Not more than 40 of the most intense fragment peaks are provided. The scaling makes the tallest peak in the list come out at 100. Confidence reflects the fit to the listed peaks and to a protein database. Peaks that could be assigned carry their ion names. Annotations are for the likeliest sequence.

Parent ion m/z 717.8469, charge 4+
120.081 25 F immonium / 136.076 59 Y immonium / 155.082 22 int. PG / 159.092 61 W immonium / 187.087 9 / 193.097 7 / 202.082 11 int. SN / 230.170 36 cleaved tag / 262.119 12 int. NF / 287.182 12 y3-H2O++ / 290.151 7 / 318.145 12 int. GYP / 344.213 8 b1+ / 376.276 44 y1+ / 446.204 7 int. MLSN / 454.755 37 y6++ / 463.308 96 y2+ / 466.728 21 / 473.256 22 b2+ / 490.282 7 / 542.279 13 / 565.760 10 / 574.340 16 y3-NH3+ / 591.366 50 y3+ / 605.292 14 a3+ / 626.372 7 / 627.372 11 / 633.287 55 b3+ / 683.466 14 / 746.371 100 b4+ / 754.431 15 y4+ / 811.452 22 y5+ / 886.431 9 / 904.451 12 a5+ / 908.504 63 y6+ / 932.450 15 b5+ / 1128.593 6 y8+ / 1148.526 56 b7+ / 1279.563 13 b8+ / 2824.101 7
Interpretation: [TMT6plex]-NEC[Carbamidomethyl]LWTDMLSNFGYPGYQSK[TMT6plex] (0.99)
Precursor error: -2.8 ppm | Share of listed intensity explained: 88% | Bonds covered: 14 of 19 | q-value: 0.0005 | Measured neutral mass: 2867.358 Da

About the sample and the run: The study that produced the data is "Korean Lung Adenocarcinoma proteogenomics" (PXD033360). Organism of origin: Homo sapiens. Cryo-pulverized tissue lysed in 8 M urea, reduced, alkylated, LysC/trypsin digested, TMT 10-plex labelled, high-pH reversed-phase fractionated (24 fractions), nanoLC C18 50 cm, 180 min gradient, Q Exactive DDA HCD. Cleaved with trypsin. MS2 spectra: HCD, acquired on Q Exactive.